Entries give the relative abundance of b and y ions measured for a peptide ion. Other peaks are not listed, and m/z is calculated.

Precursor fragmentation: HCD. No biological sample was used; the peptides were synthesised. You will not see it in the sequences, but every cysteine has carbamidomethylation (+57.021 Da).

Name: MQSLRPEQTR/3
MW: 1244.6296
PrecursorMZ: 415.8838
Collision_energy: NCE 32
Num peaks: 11
175.119 11 y1+
260.106 5 b2+
276.167 3 y2+
315.664 4 y5++
393.714 4 y6++
404.225 8 y3+
450.257 11 y7++
493.773 100 y8++
533.268 2 y4+
557.802 71 y9++
630.321 36 y5+

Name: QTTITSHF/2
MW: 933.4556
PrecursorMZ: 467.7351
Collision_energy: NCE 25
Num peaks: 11
166.086 100 y1+
230.114 13 b2+
303.145 16 y2+
353.182 7 y6++
385.196 13 b7++
390.177 15 y3+
491.225 94 y4+
604.309 20 y5+
705.357 39 y6+
769.384 25 b7+
806.404 9 y7+

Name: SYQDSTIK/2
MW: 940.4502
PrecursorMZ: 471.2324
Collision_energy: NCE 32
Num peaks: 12
147.113 29 y1+
251.103 28 b2+
260.197 28 y2+
346.185 4 y6++
361.245 11 y3+
379.161 1 b3+
427.716 9 y7++
448.277 32 y4+
494.188 1 b4+
563.304 72 y5+
691.362 100 y6+
854.425 6 y7+

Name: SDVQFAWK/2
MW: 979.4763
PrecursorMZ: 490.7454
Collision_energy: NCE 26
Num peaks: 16
147.113 20 y1+
203.066 57 b2+
302.135 21 b3+
333.192 30 y2+
340.182 2 y5++
389.716 30 y6++
404.229 23 y3+
430.193 7 b4+
447.229 1 y7++
551.298 78 y4+
577.262 5 b5+
648.299 6 b6+
679.356 91 y5+
778.425 100 y6+
834.378 3 b7+
893.452 19 y7+

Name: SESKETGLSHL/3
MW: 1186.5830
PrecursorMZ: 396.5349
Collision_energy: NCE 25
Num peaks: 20
132.102 6 y1+
217.082 28 b2+
235.142 2 y4++
269.161 12 y2+
281.129 1 b5++
314.177 2 y6++
331.653 1 b6++
356.193 21 y3+
442.745 9 y8++
469.277 8 y4+
486.261 100 y9++
526.298 26 y5+
528.751 1 b10++
550.783 16 y10++
561.251 3 b5+
627.346 19 y6+
662.299 2 b6+
719.321 4 b7+
756.389 28 y7+
919.437 1 b9+

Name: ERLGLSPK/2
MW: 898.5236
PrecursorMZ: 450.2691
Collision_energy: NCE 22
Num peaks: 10
147.113 4 y1+
244.166 69 y2+
286.151 5 b2+
331.198 16 y3+
377.216 5 b7++
385.748 91 y7++
501.303 7 y5+
569.341 19 b5+
614.387 8 y6+
656.373 100 b6+

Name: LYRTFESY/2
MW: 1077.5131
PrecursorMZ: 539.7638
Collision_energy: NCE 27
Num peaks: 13
182.081 89 y1+
269.113 71 y2+
277.155 3 b2+
398.156 1 y3+
405.711 5 b6++
433.256 9 b3+
449.227 8 b7++
534.303 4 b4+
681.372 19 b5+
802.373 21 y6+
810.414 100 b6+
897.446 64 b7+
965.436 18 y7+